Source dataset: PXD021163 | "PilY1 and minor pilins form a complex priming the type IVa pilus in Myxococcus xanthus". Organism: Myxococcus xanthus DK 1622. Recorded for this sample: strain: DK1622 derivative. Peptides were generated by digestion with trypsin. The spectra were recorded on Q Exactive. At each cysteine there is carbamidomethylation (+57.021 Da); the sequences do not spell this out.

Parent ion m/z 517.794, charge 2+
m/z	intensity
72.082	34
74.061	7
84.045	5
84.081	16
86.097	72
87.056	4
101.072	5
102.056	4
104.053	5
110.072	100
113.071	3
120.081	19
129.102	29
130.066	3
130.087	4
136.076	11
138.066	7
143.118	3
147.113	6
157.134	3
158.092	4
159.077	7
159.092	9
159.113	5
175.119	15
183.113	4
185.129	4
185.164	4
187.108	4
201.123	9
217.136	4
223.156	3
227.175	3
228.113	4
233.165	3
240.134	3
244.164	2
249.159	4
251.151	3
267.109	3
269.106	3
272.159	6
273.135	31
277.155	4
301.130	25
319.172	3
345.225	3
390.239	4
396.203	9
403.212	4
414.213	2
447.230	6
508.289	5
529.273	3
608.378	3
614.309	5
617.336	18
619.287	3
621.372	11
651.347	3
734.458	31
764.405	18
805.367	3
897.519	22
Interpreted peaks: 175.119 -> y1; 345.225 -> y3; 508.289 -> y4; 621.372 -> y5; 734.458 -> y6; 897.519 -> y7; 301.130 -> b2; 414.213 -> b3; 158.092 -> y1-17; 396.203 -> b3-18; 273.135 -> a2; 227.175 -> LL internal; 249.159 -> YL-28 internal; 277.155 -> YL internal; 390.239 -> YLL internal; 86.097 -> L/I immonium; 110.072 -> H immonium; 136.076 -> Y immonium
Top hit: HYLLYIGR
Probability: 99%
Close rivals: none
Mods: none
Theoretical neutral mass: 1033.5709 Da
Share of listed intensity explained: 54%
Bond coverage: 6 of 7
Protein match: Glycosyl transferase, group 1 (MXAN_5333, Q1D1J0)
Taxon: Myxococcus xanthus
Measured neutral mass: 1033.573 Da
Stretches of unproven order: I6-G7
Another precursor seems to contribute: TGLFGIQGSR (2+), giving 159.077 -> b2; 272.159 -> b3; 319.172 -> y3; 447.230 -> y4; 617.336 -> y6; 764.405 -> y7